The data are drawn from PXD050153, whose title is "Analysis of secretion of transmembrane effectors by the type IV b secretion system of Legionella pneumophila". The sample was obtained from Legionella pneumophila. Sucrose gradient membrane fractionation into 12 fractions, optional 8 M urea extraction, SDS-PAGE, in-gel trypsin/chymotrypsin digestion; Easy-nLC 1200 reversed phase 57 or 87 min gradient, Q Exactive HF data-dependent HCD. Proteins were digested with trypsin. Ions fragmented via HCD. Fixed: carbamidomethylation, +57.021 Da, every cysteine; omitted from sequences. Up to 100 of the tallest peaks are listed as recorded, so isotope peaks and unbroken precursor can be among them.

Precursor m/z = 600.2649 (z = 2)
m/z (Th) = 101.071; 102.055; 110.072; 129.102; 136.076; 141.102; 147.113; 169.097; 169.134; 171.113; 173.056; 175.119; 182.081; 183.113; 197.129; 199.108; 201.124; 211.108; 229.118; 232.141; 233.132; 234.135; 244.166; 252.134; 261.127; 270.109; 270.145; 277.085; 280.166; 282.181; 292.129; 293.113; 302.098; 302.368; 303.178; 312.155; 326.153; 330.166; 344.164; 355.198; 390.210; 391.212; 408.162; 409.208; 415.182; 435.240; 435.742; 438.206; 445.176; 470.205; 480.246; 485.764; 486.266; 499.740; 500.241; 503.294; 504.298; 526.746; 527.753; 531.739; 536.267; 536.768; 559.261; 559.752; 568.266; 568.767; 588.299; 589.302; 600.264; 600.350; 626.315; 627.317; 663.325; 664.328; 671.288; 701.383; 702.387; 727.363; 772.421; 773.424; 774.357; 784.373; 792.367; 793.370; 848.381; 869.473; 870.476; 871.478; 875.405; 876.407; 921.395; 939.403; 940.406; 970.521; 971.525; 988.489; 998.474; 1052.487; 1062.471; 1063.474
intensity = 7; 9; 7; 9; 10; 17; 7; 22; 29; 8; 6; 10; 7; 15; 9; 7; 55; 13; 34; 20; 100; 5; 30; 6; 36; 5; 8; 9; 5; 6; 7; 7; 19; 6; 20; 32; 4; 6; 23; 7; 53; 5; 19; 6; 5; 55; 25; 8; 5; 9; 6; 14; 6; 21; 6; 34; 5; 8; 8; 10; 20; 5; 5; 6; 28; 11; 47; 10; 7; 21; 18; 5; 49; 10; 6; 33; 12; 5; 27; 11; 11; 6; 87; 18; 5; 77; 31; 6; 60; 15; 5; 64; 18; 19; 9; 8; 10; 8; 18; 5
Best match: M[Oxidation]LM[Oxidation]ECLSAGR [firm, 99%]
Modifications: oxidation on M1 and oxidation on M3 | Theoretical neutral mass: 1198.5145 Da | Precursor error: +0.7 ppm | Matched intensity: 44% | Observed mass: 1198.515 Da | Residues the ladder does not order: none
Assignments: 102.055 [imm. E] | 175.119 [y(1)+] | 197.129 [b(2)-CH4SO+] | 232.141 [y(2)+] | 233.132 [a(2)+] | 234.135 [a(2)+ iso1] | 261.127 [b(2)+] | 303.178 [y(3)+] | 344.164 [b(3)-CH4SO+] | 390.210 [y(4)+] | 391.212 [y(4)+ iso1] | 408.162 [b(3)+] | 438.206 [y(8)-CH4SO++] | 470.205 [y(8)++] | 503.294 [y(5)+] | 504.298 [y(5)+ iso1] | 526.746 [y(9)++] | 568.266 [prec-CH4SO++] | 568.767 [prec-CH4SO++ iso1] | 600.264 [prec++] | 663.325 [y(6)+] | 664.328 [y(6)+ iso1] | 774.357 [y(7)-H2O+] | 792.367 [y(7)+] | 793.370 [y(7)+ iso1] | 875.405 [y(8)-CH4SO+] | 876.407 [y(8)-CH4SO+ iso1] | 921.395 [y(8)-H2O+] | 939.403 [y(8)+] | 940.406 [y(8)+ iso1] | 988.489 [y(9)-CH4SO+] | 1052.487 [y(9)+]